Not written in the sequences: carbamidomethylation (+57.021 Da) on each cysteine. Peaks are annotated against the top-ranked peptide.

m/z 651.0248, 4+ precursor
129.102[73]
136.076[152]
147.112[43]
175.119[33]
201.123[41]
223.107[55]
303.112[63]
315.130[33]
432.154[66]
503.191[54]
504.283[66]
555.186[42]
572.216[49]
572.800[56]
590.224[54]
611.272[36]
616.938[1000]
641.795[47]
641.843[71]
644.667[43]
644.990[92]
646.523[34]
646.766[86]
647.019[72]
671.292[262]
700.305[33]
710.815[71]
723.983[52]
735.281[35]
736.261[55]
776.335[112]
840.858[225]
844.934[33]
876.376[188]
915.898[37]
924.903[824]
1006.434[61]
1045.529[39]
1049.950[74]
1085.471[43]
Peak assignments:
175.119	y1 +R
710.815	y11(2+)
776.335	y12(2+) +M
840.858	y13(2+) +E
876.376	y14(2+) +A
924.903	y15(2+) +P
616.938	y15(3+)
1006.434	y16(2+) +Y
671.292	y16(3+)
1049.950	y17(2+) +S
700.305	y17(3+)
1085.471	y18(2+) +A
723.983	y18(3+)
303.112	b3 +MGN
432.154	b4 +E
503.191	b5 +A
590.224	b6 +S
915.898	y15-H2O(2+)
572.216	b6-H2O
735.281	b7-H2O
736.261	b7-NH3
646.523	parent-H2O(4+)
646.766	parent-NH3(4+)
315.130	int(NEA)
136.076	Imm-Y
647.019	parent-NH3(4+)+i
First choice: MGNEASYPAEMCSHFDNDEIKR
How sure: probable
Not ruled out: none
Mods: only the fixed ones
Elemental formula: C107H161N31O39S3
Mass error: -1.1 ppm
Explained intensity: 84%
Bonds covered: 10 of 21
Observed mass: 2600.070 Da

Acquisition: The peptide ions were fragmented by HCD. These are synthetic peptides, not a digest.